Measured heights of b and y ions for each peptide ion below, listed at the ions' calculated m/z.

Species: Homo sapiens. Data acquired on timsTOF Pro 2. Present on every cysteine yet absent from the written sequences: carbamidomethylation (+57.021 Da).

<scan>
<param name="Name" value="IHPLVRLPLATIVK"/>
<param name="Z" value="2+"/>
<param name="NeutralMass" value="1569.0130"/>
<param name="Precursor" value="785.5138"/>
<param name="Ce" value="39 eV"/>
<mz_values>251.150 359.265 460.313 531.350 560.355 741.487 829.541 926.593 1010.672 1039.677 1110.715 1211.762 1319.877 1324.846 1423.915</mz_values>
<intensity_values>100.0 60.9 51.1 38.4 65.4 85.0 70.7 42.8 57.9 64.6 54.2 19.5 38.4 41.4 26.3</intensity_values>
<ion>"b2" "y3" "y4" "y5" "b5" "y7" "b7" "b8" "y9" "b9" "b10" "b11" "y12" "b12" "b13"</ion>
</scan>

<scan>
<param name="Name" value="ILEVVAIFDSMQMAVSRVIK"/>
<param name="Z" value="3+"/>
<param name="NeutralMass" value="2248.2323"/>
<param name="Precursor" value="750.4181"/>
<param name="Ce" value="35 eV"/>
<mz_values>227.175 581.825 682.855 756.389 897.984 947.518 1012.039 1068.581 1087.603 1249.676 1364.703</mz_values>
<intensity_values>44.9 24.7 26.6 25.0 50.0 37.4 100.0 21.5 26.0 33.5 18.7</intensity_values>
<ion>"b2" "y10^2+" "y12^2+" "y13^2+" "y16^2+" "y17^2+" "y18^2+" "y19^2+" "b10" "y11" "y12"</ion>
</scan>

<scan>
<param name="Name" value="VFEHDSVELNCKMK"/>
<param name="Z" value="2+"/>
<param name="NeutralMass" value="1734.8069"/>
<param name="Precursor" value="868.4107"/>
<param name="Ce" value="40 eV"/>
<mz_values>513.246 566.279 628.273 1056.500 1223.576</mz_values>
<intensity_values>59.1 55.5 100.0 30.7 41.6</intensity_values>
<ion>"b4" "y4" "b5" "b9" "y10"</ion>
</scan>

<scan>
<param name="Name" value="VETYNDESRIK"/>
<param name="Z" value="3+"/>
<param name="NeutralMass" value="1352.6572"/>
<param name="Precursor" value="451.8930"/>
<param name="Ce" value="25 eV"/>
<mz_values>229.118 374.203 431.225 503.330 512.757 563.280 627.802 632.373 747.400 861.442 1024.506</mz_values>
<intensity_values>59.6 69.5 74.0 32.7 64.6 100.0 49.3 46.6 50.2 62.4 48.0</intensity_values>
<ion>"b2" "y6^2+" "y7^2+" "y4" "y8^2+" "y9^2+" "y10^2+" "y5" "y6" "y7" "y8"</ion>
</scan>

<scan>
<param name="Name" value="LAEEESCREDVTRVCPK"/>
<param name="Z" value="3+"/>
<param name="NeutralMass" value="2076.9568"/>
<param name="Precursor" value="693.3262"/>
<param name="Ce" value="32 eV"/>
<mz_values>314.171 430.245 710.345 753.861 818.383 859.482 882.904 917.907 947.425 982.944 1219.490</mz_values>
<intensity_values>65.1 97.4 57.9 44.7 57.2 30.9 100.0 62.5 55.3 44.7 38.2</intensity_values>
<ion>"b3" "y7^2+" "y11^2+" "y12^2+" "y13^2+" "y7" "y14^2+" "b15^2+" "y15^2+" "y16^2+" "b10"</ion>
</scan>

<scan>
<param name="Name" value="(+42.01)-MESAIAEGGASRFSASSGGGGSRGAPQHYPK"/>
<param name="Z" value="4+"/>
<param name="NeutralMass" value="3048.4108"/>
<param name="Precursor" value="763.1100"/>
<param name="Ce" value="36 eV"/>
<mz_values>244.166 303.101 385.203 390.133 407.229 461.170 574.254 645.291 656.331 684.842 728.358 754.346 771.874 850.909 924.443 1202.547 1253.572 1349.615</mz_values>
<intensity_values>49.6 100.0 40.9 41.7 37.1 51.9 73.1 21.2 57.6 45.1 47.7 37.1 59.9 30.7 53.0 27.7 3.4 17.4</intensity_values>
<ion>"y2" "b2" "y6^2+" "b3" "y3" "b4" "b5" "b6" "y13^2+" "y14^2+" "y15^2+" "b15^2+" "y16^2+" "y18^2+" "y19^2+" "b12" "b27^2+" "b13"</ion>
</scan>

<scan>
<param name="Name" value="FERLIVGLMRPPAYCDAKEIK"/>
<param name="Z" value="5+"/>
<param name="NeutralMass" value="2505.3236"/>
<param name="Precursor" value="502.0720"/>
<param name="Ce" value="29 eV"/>
<mz_values>277.118 294.689 433.219 517.334 530.305 546.303 588.372 659.388 703.398 724.372 758.456 789.892 846.434 863.429 874.945 995.505 1026.492</mz_values>
<intensity_values>65.1 44.6 79.0 47.2 31.8 32.8 43.1 100.0 58.0 79.5 65.1 26.7 43.1 31.3 17.4 33.3 16.9</intensity_values>
<ion>"b2" "y5^2+" "b3" "y4" "b9^2+" "b4" "y5" "b5" "y6" "y12^2+" "b6" "y13^2+" "y14^2+" "y7" "y15^2+" "b17^2+" "y8"</ion>
</scan>

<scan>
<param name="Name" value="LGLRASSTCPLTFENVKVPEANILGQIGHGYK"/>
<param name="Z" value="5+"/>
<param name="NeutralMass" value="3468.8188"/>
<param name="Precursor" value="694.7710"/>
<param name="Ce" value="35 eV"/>
<mz_values>343.203 367.198 440.298 486.767 504.257 561.278 598.367 629.335 674.362 685.399 786.447 798.431 802.421 824.412 859.442 862.478 946.477 972.526 1085.610 1136.094 1157.613 1214.155 1270.690 1496.786</mz_values>
<intensity_values>28.0 24.4 24.8 37.4 55.9 100.0 31.1 35.8 10.2 62.2 20.9 36.2 35.4 29.1 58.3 27.6 44.5 33.9 52.7 42.9 13.4 30.7 23.6 43.7</intensity_values>
<ion>"b7^2+" "y3" "b4" "y9^2+" "y4" "y5" "b6" "b12^2+" "y6" "b7" "b8" "y15^2+" "y7" "b15^2+" "y8" "y16^2+" "b9" "y9" "y10" "b21^2+" "y21^2+" "y22^2+" "y12" "y14"</ion>
</scan>

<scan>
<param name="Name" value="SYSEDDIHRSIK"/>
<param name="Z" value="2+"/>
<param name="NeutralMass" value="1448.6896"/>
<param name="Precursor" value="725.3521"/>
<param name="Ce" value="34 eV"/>
<mz_values>503.330 582.204 640.389 810.315 868.500 983.527 1103.475 1190.507 1199.601</mz_values>
<intensity_values>89.5 73.7 81.1 11.6 46.3 82.1 100.0 71.6 55.8</intensity_values>
<ion>"y4" "b5" "y5" "b7" "y7" "y8" "b9" "b10" "y10"</ion>
</scan>

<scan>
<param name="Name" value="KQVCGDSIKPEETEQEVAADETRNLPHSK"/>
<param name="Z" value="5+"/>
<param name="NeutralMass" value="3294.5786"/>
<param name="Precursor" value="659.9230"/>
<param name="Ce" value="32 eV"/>
<mz_values>234.145 257.161 356.229 388.174 468.257 508.763 516.260 541.291 573.281 581.341 598.805 621.811 634.323 669.842 686.332 688.308 695.383 719.376 736.856 775.340 783.897 801.377 847.926 865.407 888.424 929.928 1016.519 1172.534 1267.639</mz_values>
<intensity_values>20.4 16.0 19.7 29.1 3.4 16.0 15.8 17.1 12.6 5.2 19.0 22.2 24.0 100.0 8.0 31.8 14.9 40.3 14.2 17.2 39.3 28.4 19.7 17.2 14.7 12.4 10.5 13.9 17.4</intensity_values>
<ion>"y2" "b2" "b3" "b7^2+" "y4" "b9^2+" "b4" "y9^2+" "b5" "y5" "y10^2+" "b11^2+" "y11^2+" "y12^2+" "b12^2+" "b6" "y6" "y13^2+" "b13^2+" "b7" "y14^2+" "b14^2+" "y15^2+" "b15^2+" "b8" "b16^2+" "b9" "b21^2+" "y11"</ion>
</scan>

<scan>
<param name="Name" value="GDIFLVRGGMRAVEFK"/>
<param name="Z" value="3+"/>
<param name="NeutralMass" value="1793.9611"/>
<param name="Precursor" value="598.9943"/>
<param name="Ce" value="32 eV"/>
<mz_values>286.140 294.181 423.224 433.208 458.256 497.761 575.811 593.329 601.827 625.345 637.345 681.887 686.880 751.401 755.422 811.964 824.935 869.477 937.492</mz_values>
<intensity_values>15.4 31.8 6.4 14.4 12.1 12.2 1.1 16.8 16.6 10.7 14.4 44.8 15.3 100.0 50.4 22.4 21.0 10.2 6.2</intensity_values>
<ion>"b3" "y2" "y3" "b4" "b9^2+" "y9^2+" "y10^2+" "y5" "b11^2+" "y11^2+" "b12^2+" "y12^2+" "b13^2+" "b14^2+" "y13^2+" "y14^2+" "b15^2+" "y15^2+" "y8"</ion>
</scan>

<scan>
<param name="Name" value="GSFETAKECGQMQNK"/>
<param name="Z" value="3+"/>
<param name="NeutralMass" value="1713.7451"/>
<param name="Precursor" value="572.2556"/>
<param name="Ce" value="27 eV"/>
<mz_values>505.716 520.255 561.755 597.274 647.798 648.313 705.335 712.319 785.853 994.408 1010.425</mz_values>
<intensity_values>81.0 52.4 97.3 56.4 86.4 100.0 34.7 49.7 66.7 28.6 40.1</intensity_values>
<ion>"b9^2+" "y4" "y9^2+" "y10^2+" "y11^2+" "y5" "y6" "y12^2+" "y13^2+" "y8" "b9"</ion>
</scan>

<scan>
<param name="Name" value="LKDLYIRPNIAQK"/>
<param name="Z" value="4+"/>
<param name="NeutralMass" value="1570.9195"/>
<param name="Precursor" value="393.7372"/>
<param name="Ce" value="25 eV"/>
<mz_values>346.208 357.213 413.748 451.777 470.290 470.297 557.324 670.388</mz_values>
<intensity_values>59.2 47.7 94.6 65.4 100.0 80.0 94.6 41.5</intensity_values>
<ion>"y3" "b3" "y7^2+" "b7^2+" "y8^2+" "b4" "b9^2+" "y6"</ion>
</scan>